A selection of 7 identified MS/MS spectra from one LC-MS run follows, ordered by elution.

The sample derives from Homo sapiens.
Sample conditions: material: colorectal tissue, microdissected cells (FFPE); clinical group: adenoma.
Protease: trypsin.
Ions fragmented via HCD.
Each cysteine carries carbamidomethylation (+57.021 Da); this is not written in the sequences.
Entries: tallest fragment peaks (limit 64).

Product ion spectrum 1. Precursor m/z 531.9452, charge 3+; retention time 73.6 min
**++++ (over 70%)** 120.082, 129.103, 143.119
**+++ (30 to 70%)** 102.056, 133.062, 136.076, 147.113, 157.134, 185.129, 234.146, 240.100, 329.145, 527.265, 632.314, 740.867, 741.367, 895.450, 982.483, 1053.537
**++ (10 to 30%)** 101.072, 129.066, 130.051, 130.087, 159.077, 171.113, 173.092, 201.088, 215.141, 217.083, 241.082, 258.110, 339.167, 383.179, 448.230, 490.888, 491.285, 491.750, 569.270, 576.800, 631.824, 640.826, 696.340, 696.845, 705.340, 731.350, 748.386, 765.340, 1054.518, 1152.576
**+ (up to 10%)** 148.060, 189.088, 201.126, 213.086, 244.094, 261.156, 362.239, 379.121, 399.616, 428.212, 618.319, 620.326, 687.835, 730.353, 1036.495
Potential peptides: {"IAEQVASFQEEKSK": "firm"}
Precursor mass error: +5.7 ppm
Protein: Catenin alpha-1 (CTNNA1, P35221)
Organism: Homo sapiens
Peak annotations: immonium Q at 101.072; immonium E at 102.056; immonium F at 120.082; y1-H2O at 129.103; y1-NH3 at 130.087; int. VA-CO at 143.119; y1 at 147.113; a2 at 157.134; int. AS at 159.077; int. VA at 171.113; int. AE-CO at 173.092; b2 at 185.129; int. AE at 201.088; y2 at 234.146; int. EQ-H2O at 240.100; int. EQ at 258.110; int. AEQ at 329.145; y3 at 362.239; int. AEQV at 428.212; y7++ at 448.230; y4 at 491.285; y8++ at 491.750; y9++ at 527.265; y10++ at 576.800; y5 at 620.326; y11-H2O++ at 631.824; y11-NH3++ at 632.314; y11++ at 640.826; y12-H2O++ at 696.340; y12-NH3++ at 696.845; y12++ at 705.340; y6-NH3 at 731.350; y13++ at 740.867; y13++ isotope at 741.367; y6 at 748.386; y7 at 895.450; y8 at 982.483; y9-NH3 at 1036.495; y9 at 1053.537; y10 at 1152.576

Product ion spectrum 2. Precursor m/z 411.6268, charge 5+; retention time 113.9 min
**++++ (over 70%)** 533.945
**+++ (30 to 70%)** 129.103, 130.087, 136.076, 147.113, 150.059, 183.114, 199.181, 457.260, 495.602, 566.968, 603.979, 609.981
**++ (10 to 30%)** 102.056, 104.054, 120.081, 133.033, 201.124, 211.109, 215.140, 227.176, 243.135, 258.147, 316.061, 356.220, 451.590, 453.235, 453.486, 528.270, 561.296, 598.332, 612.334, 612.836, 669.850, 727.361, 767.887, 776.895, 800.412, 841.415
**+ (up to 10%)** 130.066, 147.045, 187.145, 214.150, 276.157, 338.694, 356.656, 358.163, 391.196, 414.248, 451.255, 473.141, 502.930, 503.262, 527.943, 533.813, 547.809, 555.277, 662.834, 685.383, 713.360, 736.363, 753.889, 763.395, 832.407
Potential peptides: {"LIEVDDERKLRTFYEK": "firm"}
Precursor mass error: +6.4 ppm
Protein: Small ribosomal subunit protein eS6 (RPS6, P62753)
Organism: Homo sapiens
Peak annotations: immonium E at 102.056; immonium F at 120.081; y1-H2O at 129.103; y1-NH3 at 130.087; immonium Y at 136.076; y1 at 147.113; a2 at 199.181; y3-H2O++ at 211.109; int. IE-CO at 215.140; b2 at 227.176; int. IE at 243.135; y2-H2O at 258.147; y2 at 276.157; b3 at 356.220; y9+++ at 414.248; y10+++ at 457.260; y11+++ at 495.602; y8-H2O++ at 533.813; y12+++ at 533.945; y13+++ at 566.968; y14+++ at 609.981; y10++ at 685.383; y12++ at 800.412

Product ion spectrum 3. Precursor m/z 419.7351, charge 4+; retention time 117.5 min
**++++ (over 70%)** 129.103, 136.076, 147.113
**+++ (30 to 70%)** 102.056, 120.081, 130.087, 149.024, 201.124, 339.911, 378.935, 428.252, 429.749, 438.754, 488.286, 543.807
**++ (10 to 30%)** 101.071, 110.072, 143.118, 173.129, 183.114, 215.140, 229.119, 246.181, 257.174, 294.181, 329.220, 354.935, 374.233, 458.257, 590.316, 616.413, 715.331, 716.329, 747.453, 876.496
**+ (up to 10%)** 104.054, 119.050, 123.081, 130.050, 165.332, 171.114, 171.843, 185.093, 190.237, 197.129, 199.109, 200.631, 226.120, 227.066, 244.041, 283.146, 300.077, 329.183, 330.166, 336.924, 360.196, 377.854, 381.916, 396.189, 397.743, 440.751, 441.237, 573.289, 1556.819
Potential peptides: {"KSLEDQVEMLRTVK": "firm"}
Precursor mass error: +8.2 ppm
Protein: Glucosidase 2 subunit beta (PRKCSH, P14314)
Organism: Homo sapiens
Peak annotations: immonium Q at 101.071; immonium E at 102.056; immonium M at 104.054; y1-H2O at 129.103; y1-NH3 at 130.087; y1 at 147.113; b2-NH3 at 199.109; y2 at 246.181; b3 at 329.220; int. SLE at 330.166; y6++ at 374.233; y7-H2O++ at 429.749; y7++ at 438.754; b4-NH3 at 441.237; b4 at 458.257; y8++ at 488.286; y9-NH3++ at 543.807; b5 at 573.289; y5 at 616.413; y6 at 747.453; y7 at 876.496

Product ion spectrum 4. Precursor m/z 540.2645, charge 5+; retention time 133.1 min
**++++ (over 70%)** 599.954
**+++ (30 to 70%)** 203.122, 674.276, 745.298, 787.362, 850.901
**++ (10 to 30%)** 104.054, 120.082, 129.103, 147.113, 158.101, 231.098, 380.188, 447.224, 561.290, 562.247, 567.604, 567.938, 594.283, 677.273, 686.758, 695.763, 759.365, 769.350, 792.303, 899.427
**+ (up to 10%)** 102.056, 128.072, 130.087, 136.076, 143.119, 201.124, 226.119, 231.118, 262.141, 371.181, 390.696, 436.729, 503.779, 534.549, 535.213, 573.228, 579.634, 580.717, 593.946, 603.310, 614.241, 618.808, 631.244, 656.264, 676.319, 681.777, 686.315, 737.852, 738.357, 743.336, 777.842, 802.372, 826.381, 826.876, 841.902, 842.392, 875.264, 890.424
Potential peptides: {"LGERDDTIPPEYRHLLDDN[Deamidated]GQDK": "firm"}
Precursor mass error: +6.8 ppm
Protein: Calpastatin (CAST, P20810)
Organism: Homo sapiens
Peak annotations: immonium E at 102.056; y1-H2O at 129.103; y1-NH3 at 130.087; immonium Y at 136.076; a2 at 143.119; y1 at 147.113; y2 at 262.141; y4 at 447.224; y5 at 562.247; y14+++ at 567.604; y14+++ isotope at 567.938; y15+++ at 599.954; y6 at 677.273; b6 at 686.315; y12++ at 737.852; y12++ isotope at 738.357; a7 at 759.365; b7-H2O at 769.350; b7 at 787.362; y7 at 792.303; y13++ at 802.372; y14-H2O++ at 841.902; y14-NH3++ at 842.392; y14++ at 850.901; y15-H2O++ at 890.424; y15++ at 899.427

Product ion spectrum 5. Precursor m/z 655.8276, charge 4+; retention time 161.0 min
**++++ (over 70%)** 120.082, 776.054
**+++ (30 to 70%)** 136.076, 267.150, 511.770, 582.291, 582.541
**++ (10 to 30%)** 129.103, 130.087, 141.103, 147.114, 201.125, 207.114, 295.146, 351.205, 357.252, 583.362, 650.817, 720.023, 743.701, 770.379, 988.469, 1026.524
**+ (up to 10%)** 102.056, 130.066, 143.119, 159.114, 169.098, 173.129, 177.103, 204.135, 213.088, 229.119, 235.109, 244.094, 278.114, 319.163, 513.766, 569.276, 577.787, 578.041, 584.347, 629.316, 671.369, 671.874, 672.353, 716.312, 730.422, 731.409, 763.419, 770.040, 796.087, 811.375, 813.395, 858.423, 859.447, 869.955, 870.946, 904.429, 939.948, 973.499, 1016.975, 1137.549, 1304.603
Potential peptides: {"FFPASADRTVIDYN[Deamidated]GERTLDGFK": "good"}
Precursor mass error: +7.9 ppm
Protein: Protein disulfide-isomerase (P4HB, P07237)
Organism: Homo sapiens
Peak annotations: immonium E at 102.056; immonium F at 120.082; y1-H2O at 129.103; y1-NH3 at 130.087; immonium Y at 136.076; int. PA-CO at 141.103; y1 at 147.114; int. PA at 169.098; int. TV-CO at 173.129; int. TV at 201.125; int. ID at 229.119; a2 at 267.150; b2 at 295.146; y3 at 351.205; y9++ at 511.770; y21++++ at 582.291; y21++++ isotope at 582.541; y11++ at 650.817; y19+++ at 720.023; y20+++ at 743.701; y21+++ at 776.054

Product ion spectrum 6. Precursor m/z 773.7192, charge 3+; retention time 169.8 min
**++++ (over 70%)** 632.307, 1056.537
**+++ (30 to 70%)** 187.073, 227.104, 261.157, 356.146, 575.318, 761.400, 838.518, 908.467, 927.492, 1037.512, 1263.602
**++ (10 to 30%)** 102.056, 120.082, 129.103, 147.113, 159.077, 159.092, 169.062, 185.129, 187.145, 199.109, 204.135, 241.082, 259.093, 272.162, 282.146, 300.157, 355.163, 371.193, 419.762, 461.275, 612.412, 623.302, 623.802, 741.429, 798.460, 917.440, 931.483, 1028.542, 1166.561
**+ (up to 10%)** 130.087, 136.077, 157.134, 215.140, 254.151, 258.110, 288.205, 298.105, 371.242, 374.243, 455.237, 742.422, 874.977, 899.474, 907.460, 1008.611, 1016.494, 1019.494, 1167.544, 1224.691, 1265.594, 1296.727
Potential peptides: {"TLRIQEGEEPEEFWNSLGGK": "firm"}
Precursor mass error: +7.7 ppm
Protein: Scinderin (SCIN, Q9Y6U3)
Organism: Homo sapiens
Peak annotations: immonium E at 102.056; immonium F at 120.082; y1-H2O at 129.103; y1-NH3 at 130.087; y1 at 147.113; int. EG-CO at 159.077; immonium W at 159.092; int. EG-H2O at 169.062; int. EG at 187.073; a2 at 187.145; int. EP-CO at 199.109; y2 at 204.135; b2 at 215.140; int. EP at 227.104; int. EE-H2O at 241.082; int. QE at 258.110; int. EE at 259.093; y3 at 261.157; int. EEP at 356.146; int. IQE at 371.193; b3 at 371.242; y4 at 374.243; y5 at 461.275; y6 at 575.318; y11-H2O++ at 623.302; y11-H2O++ isotope at 623.802; y11++ at 632.307; b6 at 741.429; y7 at 761.400; b7 at 798.460; y8 at 908.467; b8 at 927.492; y9-H2O at 1019.494; a9 at 1028.542; y9 at 1037.512; b9 at 1056.537; y10 at 1166.561; y11 at 1263.602; b11-NH3 at 1265.594

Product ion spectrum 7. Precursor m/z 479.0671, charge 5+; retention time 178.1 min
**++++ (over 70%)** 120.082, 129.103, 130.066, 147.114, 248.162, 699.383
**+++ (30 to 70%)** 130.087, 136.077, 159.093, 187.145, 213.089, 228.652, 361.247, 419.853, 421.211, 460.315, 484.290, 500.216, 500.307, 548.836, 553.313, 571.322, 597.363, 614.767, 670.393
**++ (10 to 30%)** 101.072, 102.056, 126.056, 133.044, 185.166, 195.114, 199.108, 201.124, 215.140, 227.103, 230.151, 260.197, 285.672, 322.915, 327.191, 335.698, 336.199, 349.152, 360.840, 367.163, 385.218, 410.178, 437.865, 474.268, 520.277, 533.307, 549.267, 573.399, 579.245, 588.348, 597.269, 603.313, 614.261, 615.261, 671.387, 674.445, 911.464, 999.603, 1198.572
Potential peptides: {"VREVSQPDWTPPPEVTLVLTK": "firm"}
Precursor mass error: +6.1 ppm
Protein: Protein disulfide-isomerase A4 (PDIA4, P13667)
Organism: Homo sapiens
Peak annotations: immonium Q at 101.072; immonium E at 102.056; y1-H2O at 129.103; y1-NH3 at 130.087; y1 at 147.114; immonium W at 159.093; int. TL-CO at 187.145; int. PP at 195.114; int. TP at 199.108; int. VT at 201.124; int. PD at 213.089; int. TL at 215.140; int. PE at 227.103; y2-H2O at 230.151; y2 at 248.162; y3 at 361.247; b3 at 385.218; int. PPPE at 421.211; y4 at 460.315; b4 at 484.290; int. PDWT at 500.216; y9++ at 500.307; int. PPPEV at 520.277; y10++ at 548.836; b9++ at 549.267; b5-H2O at 553.313; b5 at 571.322; y5 at 573.399; int. PDWTP at 597.269; y11++ at 597.363; a6 at 671.387; y6 at 674.445; b6 at 699.383; b8 at 911.464; y9 at 999.603